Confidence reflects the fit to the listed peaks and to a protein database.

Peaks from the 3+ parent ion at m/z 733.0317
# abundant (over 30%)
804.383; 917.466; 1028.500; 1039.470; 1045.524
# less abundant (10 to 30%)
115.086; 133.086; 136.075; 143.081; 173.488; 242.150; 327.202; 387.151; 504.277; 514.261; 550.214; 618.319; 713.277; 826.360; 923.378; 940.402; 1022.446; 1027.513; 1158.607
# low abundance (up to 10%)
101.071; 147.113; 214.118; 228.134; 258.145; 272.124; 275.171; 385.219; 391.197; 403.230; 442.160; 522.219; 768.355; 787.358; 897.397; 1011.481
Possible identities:
1. AAEDYYLNVIQIADNTQQK (prob. 99%)
Modified residues: none; Molecular formula: C96H149N25O34; Calculated mass: 2196.0699 Da; Mass error: +1.5 ppm; Intensity explained: 95%; Residues whose order the peaks leave open: A13-D14
Fragment matches: 101.071 imm Q, 115.086 a2, 136.075 imm Y, 143.081 b2, 147.113 y1, 214.118 internal NV, 228.134 internal LN, 242.150 internal IQ, 258.145 y2-NH3, 272.124 b3, 275.171 y2, 327.202 internal LNV, 385.219 y3-H2O, 387.151 b4, 391.197 internal YLN, 403.230 y3, 442.160 internal DYY, 504.277 y4, 514.261 y9-H2O²⁺, 522.219 a5, 550.214 b5, 618.319 y5, 713.277 b6, 787.358 y7-NH3, 804.383 y7, 826.360 b7, 917.466 y8, 923.378 b8-NH3, 940.402 b8, 1011.481 a9, 1022.446 b9-NH3, 1027.513 y9-H2O, 1028.500 y9-NH3, 1039.470 b9, 1045.524 y9, 1158.607 y10

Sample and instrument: The digesting enzyme was trypsin. Instrument: Orbitrap Fusion, HCD.